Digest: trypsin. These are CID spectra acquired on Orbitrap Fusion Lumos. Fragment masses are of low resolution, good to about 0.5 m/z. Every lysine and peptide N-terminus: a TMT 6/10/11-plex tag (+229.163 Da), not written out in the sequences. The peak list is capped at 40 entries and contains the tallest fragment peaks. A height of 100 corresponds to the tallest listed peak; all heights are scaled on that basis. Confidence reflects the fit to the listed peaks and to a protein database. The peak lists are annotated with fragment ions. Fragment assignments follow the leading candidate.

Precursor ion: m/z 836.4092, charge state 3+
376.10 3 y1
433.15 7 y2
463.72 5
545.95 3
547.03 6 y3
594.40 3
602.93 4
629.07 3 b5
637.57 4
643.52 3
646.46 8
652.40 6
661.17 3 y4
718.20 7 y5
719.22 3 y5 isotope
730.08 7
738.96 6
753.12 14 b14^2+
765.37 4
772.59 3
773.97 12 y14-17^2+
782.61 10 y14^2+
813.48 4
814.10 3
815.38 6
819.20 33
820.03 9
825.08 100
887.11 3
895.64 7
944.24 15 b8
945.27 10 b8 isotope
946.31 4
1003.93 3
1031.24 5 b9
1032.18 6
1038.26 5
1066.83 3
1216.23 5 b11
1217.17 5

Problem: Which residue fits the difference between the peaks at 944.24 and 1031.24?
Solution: The separation is 87.00, consistent with serine (S) at residue mass 87.03.

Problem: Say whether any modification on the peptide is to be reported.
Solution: No, there is none to report.

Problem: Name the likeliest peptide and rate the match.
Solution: {"GPSGTDTVSGQSNSGNNGNNGK": 0.99}

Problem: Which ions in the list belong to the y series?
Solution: y1, y2, y3, y4, y5 and y14.

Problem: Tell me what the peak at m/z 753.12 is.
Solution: The signal at m/z 753.12 corresponds to b14^2+, namely the first 14 residues (GPSGTDTVSGQSNS), charge 2+.